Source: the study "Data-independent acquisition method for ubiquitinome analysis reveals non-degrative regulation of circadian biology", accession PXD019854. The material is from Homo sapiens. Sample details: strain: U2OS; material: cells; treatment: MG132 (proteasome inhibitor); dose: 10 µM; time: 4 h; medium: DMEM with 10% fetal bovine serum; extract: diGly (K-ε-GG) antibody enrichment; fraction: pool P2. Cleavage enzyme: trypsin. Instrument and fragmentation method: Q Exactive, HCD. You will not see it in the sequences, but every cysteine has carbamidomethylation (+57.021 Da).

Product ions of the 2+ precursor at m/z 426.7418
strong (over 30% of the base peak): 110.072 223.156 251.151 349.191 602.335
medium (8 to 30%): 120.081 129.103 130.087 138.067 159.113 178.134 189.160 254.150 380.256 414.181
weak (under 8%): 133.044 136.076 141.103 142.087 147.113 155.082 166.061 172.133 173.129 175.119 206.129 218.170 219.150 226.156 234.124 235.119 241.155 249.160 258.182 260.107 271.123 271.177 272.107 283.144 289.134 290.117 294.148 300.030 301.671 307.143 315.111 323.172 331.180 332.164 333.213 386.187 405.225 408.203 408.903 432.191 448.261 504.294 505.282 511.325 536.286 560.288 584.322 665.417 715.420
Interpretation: LHPGMGLK
Match confidence: 90%
Next best: none in contention
Modifications: none; Formula: C38H65N11O9S; Calculated monoisotopic mass: 851.4687 Da; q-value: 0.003; Organism: Homo sapiens; Observed mass: 851.469 Da
Peak annotations: 147.113 -> y1, 448.261 -> y4, 505.282 -> y5, 602.335 -> y6, 301.671 -> y6^2+, 251.151 -> b2, 405.225 -> b4, 129.103 -> y1-H2O, 130.087 -> y1-NH3, 223.156 -> a2, 155.082 -> internal PG, 235.119 -> internal HP, 110.072 -> immonium H